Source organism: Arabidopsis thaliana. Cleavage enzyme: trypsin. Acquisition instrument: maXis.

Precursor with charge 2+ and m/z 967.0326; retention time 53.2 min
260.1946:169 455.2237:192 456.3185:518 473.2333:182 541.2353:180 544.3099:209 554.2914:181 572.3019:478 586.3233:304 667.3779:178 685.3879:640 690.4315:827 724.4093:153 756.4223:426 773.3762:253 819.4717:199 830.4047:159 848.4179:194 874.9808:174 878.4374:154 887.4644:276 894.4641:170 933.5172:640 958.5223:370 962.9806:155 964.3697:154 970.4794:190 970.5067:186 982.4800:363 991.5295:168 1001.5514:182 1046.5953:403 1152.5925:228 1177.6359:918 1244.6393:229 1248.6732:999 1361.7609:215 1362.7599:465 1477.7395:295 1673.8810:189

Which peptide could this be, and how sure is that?
VSSAGGLLAMLNEPHPVLK 99%

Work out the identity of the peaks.
260.1946 y2+; 456.3185 y4+; 690.4315 y6+; 819.4717 y7+; 933.5172 y8+; 1046.5953 y9+; 1177.6359 y10+; 1248.6732 y11+; 1361.7609 y12+; 572.3019 b7+; 685.3879 b8+; 756.4223 b9+; 887.4644 b10+; 1477.7395 b15+; 1673.8810 b17+; 554.2914 b7-H2O+; 667.3779 b8-H2O+; 544.3099 a7+; 958.5223 parent-NH3++

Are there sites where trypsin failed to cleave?
No, none.

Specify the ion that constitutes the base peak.
The peak at m/z 1248.6732 is y11+: the last 11 residues (AMLNEPHPVLK), charge 1+.

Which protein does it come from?
26S proteasome non-ATPase regulatory subunit 1 homolog A (RPN2A, O48844), residues 6 to 24 (other genes whose proteins hold it: 2).

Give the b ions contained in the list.
b7, b8, b9, b10, b15 and b17.